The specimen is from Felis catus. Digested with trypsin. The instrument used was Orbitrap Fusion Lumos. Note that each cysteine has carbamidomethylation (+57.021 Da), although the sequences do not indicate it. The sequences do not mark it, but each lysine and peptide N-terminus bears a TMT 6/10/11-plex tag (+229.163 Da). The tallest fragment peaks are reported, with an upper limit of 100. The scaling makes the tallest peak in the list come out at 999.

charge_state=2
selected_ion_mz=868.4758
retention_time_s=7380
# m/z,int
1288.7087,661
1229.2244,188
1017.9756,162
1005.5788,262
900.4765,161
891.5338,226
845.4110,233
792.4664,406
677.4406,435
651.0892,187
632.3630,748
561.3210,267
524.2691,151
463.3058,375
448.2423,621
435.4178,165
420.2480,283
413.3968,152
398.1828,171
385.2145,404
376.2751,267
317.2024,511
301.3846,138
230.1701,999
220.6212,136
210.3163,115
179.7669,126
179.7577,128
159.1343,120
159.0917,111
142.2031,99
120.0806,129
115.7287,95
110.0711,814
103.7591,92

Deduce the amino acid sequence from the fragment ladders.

The neutral mass is 1734.937 Da for the 2+ precursor at m/z 868.4758.

From the C-terminus, the y series, with water plus one proton (19.018) as its origin:
y1 376.2751: +357.2573 = K(+229.16)
y2 463.3058: +87.0307 = S
y4 677.4406: +214.1348 = a gap that may be L/I + T (this step gives no order)
y5 792.4664: +115.0258 = D
y6 891.5338: +99.0674 = V
y7 1005.5788: +114.0450 = N
y9 1288.7087: +283.1299 = a gap that may be P + W (this step gives no order)
From the last y ion up to MH+: 447.24 = a gap that may be A + M(+15.99), or M + S, after taking off the terminal +229.16 (this step gives no order)

b series, N-terminal residue first, counted from a proton (1.007):
b1 317.2024: +316.1951 = S with the terminal +229.16
b2 448.2423: +131.0399 = M
b(n) 845.4110: +397.1687 = unidentified residues

Putting the steps together: SM[283.1299]NVD[214.1348]SK. This is not a full sequence.

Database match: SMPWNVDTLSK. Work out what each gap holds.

Gap 283.1299 -> PW (283.132)
Gap 214.1348 -> TL (214.132)
The peptide's calculated mass is 1734.938 Da.

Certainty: very high
Peak annotations: 376.2751 -> y(1)+ | 463.3058 -> y(2)+ | 677.4406 -> y(4)+ | 792.4664 -> y(5)+ | 891.5338 -> y(6)+ | 1005.5788 -> y(7)+ | 1288.7087 -> y(9)+ | 317.2024 -> b(1)+ | 448.2423 -> b(2)+ | 845.4110 -> b(5)+ | 420.2480 -> a(2)+ | 398.1828 -> int(PWN) | 159.0917 -> imm W | 230.1701 -> intact tag